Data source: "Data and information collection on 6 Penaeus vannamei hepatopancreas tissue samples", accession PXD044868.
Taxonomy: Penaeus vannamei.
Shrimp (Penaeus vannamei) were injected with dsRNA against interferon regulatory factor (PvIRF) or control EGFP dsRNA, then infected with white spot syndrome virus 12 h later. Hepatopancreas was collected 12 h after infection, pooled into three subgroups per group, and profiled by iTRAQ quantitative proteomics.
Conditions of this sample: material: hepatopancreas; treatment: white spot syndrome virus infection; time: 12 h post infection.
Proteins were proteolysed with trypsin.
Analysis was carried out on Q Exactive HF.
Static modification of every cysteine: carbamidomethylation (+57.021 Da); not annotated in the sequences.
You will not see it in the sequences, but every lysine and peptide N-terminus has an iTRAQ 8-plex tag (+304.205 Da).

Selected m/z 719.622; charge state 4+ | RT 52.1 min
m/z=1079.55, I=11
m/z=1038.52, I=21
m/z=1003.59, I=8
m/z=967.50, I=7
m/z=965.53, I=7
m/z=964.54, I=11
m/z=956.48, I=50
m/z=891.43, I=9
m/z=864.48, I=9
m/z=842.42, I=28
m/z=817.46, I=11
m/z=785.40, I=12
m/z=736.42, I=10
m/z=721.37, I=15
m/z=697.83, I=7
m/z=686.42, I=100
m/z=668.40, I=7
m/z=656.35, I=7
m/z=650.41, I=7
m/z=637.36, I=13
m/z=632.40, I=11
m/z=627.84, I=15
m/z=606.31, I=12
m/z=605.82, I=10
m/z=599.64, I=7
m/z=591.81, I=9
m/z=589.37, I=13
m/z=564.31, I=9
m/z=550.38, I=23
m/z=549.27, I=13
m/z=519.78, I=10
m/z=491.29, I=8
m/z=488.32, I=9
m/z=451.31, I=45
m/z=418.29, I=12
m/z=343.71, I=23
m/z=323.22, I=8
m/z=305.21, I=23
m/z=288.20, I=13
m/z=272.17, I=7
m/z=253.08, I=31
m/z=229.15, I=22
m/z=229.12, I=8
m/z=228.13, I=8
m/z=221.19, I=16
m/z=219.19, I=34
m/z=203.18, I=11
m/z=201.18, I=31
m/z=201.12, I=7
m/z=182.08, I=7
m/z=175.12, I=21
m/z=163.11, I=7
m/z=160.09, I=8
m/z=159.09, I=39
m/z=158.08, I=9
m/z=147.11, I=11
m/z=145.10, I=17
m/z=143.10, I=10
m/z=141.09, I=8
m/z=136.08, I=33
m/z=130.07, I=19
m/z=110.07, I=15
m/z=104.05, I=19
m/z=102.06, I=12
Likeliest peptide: WDDTKGEENIDFMPTILSR (confident)
Formula: C113[13C]14H199N31[15N]2O40S
Calculated monoisotopic mass: 2874.4683 Da
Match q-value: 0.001
Stretches of unproven order: D3-K5, I16-S18
Fragment annotation: imm. E = 102.06; imm. M = 104.05; imm. W = 159.09; y1 = 175.12; y6(2+) = 343.71; y4 = 488.32; b1 = 491.29; y5 = 589.37; b2 = 606.31; b5(2+) = 627.84; b6(2+) = 656.35; y6-H2O = 668.40; y6 = 686.42; b8(2+) = 785.40; y7 = 817.46; b9(2+) = 842.42; b11(2+) = 956.48; y9 = 1079.55